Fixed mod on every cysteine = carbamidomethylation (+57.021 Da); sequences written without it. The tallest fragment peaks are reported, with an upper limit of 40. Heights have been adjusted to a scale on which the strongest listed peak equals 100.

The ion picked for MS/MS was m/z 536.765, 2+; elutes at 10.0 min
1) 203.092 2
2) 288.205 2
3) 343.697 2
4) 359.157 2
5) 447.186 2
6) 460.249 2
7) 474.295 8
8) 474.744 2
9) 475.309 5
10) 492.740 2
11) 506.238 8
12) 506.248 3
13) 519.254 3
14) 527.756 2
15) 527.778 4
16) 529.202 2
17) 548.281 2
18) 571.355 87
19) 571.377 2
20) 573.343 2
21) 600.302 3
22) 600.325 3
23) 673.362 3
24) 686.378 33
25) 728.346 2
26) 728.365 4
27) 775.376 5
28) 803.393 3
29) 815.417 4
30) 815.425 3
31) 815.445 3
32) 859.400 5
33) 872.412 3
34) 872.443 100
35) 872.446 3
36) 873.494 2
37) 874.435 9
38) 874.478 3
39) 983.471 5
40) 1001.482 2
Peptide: AEGEDPSVIR
Confidence: almost certain
PTMs: none; Chemical formula: C44H73N13O18; Matched intensity: 44%; Bonds covered: 7 of 9; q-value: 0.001; Precursor neutral mass: 1071.515 Da; Termini: one end was not made by the enzyme; Residues whose order the peaks leave open: S7-V8, I9-R10
What each peak is: y2 = 288.205 | y4 = 474.295 | y5 = 571.355 | y6 = 686.378 | y6++ = 343.697 | y7 = 815.425 | y8 = 872.446 | y9 = 1001.482 | y9-H2O = 983.471 | y9-NH3++ = 492.740 | parent-H2O++ = 527.756

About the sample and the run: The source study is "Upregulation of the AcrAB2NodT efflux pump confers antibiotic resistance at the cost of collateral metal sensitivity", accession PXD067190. Organism(s): Caulobacter vibrioides. Conditions of this sample: material: whole cells (total protein fraction). The digesting enzyme was trypsin. Acquired on timsTOF Pro.